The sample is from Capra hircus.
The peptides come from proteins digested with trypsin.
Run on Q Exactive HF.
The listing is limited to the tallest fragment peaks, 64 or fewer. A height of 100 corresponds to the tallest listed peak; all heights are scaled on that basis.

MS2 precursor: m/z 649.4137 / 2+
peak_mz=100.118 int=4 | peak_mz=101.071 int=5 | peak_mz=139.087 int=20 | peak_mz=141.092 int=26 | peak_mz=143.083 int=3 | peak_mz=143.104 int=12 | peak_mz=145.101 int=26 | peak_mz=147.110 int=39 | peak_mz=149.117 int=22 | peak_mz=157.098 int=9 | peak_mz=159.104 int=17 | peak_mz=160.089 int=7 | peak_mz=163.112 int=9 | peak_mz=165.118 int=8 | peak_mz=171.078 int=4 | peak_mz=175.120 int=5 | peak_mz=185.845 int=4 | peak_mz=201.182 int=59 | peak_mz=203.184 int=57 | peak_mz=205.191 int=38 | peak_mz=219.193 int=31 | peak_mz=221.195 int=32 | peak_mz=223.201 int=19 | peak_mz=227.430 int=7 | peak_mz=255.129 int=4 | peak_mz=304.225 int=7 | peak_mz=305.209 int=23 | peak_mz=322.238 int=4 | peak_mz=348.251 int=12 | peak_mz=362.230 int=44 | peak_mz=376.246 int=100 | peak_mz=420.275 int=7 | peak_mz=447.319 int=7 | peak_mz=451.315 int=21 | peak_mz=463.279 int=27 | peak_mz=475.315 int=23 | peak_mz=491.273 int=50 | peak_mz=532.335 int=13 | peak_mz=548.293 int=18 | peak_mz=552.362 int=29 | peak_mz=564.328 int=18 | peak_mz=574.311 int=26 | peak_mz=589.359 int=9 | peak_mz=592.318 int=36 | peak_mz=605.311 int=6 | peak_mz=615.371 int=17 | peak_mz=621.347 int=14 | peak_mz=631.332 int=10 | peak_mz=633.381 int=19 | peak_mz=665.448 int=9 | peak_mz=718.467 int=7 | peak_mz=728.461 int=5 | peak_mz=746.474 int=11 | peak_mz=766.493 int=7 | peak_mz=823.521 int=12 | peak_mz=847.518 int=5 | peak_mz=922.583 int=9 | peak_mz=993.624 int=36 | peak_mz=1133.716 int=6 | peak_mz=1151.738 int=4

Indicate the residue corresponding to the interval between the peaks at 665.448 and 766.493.
The peaks are 101.045 apart, matching threonine (T) with residue mass 101.048.

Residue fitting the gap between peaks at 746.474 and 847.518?
Subtraction gives 101.044, which matches the residue mass of threonine (T) (101.048).

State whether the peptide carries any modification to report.
Yes. On the peptide: an iTRAQ 8-plex tag on the N-terminus and an iTRAQ 8-plex tag on K7.

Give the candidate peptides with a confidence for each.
{"[+304.2054]-AVGTITK[+304.2054]": "99%"}

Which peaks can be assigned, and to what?
b1 at 376.246 | y2 at 552.362 | b2 at 475.315 | intact tag at 305.209 | y1 at 451.315 | b4 at 633.381 | b4-18 at 615.371 | b3 at 532.335 | y5 at 823.521 | a1 at 348.251 | b5 at 746.474 | y6 at 922.583 | y3 at 665.448 | a5 at 718.467 | a2 at 447.319 | y4 at 766.493 | b6 at 847.518 | b5-18 at 728.461